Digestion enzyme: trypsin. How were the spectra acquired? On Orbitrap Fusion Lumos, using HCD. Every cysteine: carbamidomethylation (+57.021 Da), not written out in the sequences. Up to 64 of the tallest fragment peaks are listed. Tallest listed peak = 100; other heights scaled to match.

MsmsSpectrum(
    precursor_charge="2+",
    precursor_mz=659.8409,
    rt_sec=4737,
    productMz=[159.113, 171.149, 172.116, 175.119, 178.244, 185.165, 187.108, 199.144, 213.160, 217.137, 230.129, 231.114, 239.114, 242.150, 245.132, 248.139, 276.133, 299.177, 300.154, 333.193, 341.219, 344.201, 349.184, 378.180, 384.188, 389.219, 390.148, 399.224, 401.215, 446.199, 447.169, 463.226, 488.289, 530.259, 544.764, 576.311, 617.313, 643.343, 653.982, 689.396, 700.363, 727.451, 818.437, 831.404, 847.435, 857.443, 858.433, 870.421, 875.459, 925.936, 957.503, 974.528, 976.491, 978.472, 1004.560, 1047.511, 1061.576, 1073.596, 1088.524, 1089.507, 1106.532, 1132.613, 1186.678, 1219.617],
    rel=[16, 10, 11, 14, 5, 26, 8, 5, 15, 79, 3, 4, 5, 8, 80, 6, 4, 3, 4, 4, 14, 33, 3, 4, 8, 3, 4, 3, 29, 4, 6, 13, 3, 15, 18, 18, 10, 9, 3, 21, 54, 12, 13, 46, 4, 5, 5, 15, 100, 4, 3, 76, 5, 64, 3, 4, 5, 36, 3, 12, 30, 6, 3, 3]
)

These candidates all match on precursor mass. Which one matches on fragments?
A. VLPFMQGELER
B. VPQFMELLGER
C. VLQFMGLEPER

It is C, VLQFMGLEPER.

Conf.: 0.90
What each peak is:
mz,ion
175.12,y1
185.17,a2
213.16,b2
300.15,int(GLE)
341.22,b3
384.19,y3-NH3
389.22,int(LQF)
401.22,y3
488.29,b4
530.26,y4
544.76,y9-H2O(2+)
643.34,y5
700.36,y6
831.40,y7
978.47,y8
1088.52,y9-H2O
1089.51,y9-NH3
1106.53,y9
1219.62,y10
Another precursor seems to contribute: MLVVGELINSSR [z=2] - b2 245.13, b3 344.20, y3 349.18, y4 463.23, y5 576.31, y6 689.40, y7 818.44, y8 875.46, y9 974.53, y10 1073.60, y11 1186.68